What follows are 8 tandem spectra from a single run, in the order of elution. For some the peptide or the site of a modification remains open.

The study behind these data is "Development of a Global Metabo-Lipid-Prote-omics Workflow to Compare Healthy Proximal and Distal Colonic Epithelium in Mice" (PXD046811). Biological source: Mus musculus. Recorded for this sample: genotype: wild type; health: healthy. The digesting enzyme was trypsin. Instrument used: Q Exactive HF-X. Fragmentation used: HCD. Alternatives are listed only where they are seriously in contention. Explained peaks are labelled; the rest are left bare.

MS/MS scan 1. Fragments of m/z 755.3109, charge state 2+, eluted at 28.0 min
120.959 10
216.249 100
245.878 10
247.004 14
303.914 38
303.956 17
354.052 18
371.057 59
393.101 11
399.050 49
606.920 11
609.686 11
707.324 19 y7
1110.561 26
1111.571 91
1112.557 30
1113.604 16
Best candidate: GGGSDSNNNGVDSSSR (prob. 60%); or anything else (prob. 40%)

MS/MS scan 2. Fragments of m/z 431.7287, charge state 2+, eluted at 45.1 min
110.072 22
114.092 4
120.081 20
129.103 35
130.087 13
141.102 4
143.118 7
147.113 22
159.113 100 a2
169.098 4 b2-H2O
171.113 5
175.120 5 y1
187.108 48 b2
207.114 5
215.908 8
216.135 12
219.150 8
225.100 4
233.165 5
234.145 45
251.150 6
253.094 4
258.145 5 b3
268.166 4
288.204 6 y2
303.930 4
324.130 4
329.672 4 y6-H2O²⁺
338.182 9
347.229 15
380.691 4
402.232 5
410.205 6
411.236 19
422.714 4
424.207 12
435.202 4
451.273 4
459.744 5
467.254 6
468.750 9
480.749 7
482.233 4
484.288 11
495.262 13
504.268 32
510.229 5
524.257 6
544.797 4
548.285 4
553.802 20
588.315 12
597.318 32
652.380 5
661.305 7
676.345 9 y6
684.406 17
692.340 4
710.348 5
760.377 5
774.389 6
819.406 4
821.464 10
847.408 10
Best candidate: VSADAMLR (prob. 20%); or VASLEESK (prob. 15%); or anything else (prob. 65%)
Another sequence also explains some of the peaks.
Looks chimeric with: VSVADHSLHLSK, 3+, precursor 431.57. Ions: y1 147.113, y2 234.145, y3 347.229, y4 484.288, y6 684.406, y7 821.464

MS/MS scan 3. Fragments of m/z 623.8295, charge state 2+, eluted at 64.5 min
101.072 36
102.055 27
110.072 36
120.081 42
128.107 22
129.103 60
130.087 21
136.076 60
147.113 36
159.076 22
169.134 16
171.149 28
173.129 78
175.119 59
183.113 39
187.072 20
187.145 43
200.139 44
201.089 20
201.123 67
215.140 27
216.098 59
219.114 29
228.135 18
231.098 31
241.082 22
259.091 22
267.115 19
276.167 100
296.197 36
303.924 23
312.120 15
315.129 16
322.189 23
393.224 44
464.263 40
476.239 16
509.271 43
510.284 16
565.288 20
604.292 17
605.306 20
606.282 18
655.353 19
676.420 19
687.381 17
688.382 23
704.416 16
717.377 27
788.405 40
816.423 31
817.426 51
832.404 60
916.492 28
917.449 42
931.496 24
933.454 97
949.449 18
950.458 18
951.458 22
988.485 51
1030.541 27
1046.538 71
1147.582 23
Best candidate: no reliable match

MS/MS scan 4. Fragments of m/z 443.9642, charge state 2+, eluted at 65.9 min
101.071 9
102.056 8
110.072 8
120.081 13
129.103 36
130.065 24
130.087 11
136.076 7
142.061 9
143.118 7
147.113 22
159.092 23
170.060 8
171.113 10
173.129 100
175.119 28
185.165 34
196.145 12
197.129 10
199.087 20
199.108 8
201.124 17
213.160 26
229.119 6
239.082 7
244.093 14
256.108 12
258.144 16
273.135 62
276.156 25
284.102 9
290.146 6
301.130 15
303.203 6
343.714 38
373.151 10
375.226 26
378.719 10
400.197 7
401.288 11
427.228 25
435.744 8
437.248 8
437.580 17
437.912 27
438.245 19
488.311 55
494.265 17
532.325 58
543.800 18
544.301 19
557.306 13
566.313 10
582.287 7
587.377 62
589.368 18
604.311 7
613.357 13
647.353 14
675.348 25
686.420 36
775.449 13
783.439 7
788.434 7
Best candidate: no confident match

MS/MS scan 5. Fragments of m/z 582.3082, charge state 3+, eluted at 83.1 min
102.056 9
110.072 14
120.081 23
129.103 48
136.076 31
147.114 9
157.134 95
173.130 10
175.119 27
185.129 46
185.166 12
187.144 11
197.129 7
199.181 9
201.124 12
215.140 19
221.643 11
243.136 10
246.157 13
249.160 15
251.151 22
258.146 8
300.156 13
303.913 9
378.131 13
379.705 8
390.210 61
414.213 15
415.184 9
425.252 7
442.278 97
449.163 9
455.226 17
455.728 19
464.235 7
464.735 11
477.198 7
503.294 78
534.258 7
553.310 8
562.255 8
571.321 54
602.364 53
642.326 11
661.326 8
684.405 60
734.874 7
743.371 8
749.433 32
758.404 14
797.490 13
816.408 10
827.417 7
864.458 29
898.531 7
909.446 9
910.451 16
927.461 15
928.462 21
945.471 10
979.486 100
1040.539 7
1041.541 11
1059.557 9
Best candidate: none found
Several fragments fit a peptide of similar m/z: IHYLDTTTLIEPVAR, 3+, precursor 581.32. Ions: y1 175.119, y2 246.157, b2 251.151, b3 414.213, y4 442.278, y5 571.321, b5 642.326, y6 684.405, b6 743.371, y7 797.490, y8 898.531, b8 945.471

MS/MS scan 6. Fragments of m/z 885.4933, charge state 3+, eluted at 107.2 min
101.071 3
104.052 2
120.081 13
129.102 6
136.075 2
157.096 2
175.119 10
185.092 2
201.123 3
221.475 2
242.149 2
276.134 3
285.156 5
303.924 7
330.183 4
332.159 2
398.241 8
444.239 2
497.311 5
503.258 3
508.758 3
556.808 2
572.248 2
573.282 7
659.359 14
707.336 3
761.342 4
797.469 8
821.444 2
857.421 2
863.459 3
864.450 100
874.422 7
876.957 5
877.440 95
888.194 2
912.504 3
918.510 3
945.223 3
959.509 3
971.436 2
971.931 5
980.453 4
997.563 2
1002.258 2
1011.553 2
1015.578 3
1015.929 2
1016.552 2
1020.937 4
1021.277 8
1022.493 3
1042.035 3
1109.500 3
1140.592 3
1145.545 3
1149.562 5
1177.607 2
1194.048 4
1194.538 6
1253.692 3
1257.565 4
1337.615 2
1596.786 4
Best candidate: unassigned

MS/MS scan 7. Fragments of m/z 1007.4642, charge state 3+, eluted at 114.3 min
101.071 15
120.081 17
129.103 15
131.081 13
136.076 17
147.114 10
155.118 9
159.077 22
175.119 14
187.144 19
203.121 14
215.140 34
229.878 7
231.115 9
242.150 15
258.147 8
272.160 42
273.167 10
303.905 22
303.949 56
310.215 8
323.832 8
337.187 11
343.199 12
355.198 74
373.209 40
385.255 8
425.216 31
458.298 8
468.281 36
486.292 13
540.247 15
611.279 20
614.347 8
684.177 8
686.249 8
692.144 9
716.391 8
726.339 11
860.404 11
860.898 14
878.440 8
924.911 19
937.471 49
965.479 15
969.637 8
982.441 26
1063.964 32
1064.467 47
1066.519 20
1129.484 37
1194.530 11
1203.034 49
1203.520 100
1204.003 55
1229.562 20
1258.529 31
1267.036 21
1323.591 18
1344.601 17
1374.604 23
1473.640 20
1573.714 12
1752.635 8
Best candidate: unidentified

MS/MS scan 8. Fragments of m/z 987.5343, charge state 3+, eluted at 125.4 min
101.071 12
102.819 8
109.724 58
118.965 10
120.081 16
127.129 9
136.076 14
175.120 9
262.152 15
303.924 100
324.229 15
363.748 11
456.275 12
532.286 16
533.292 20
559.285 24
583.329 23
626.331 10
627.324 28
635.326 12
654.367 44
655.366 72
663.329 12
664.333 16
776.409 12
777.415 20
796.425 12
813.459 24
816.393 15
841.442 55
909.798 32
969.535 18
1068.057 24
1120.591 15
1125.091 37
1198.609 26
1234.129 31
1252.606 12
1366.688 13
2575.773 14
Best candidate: no confident match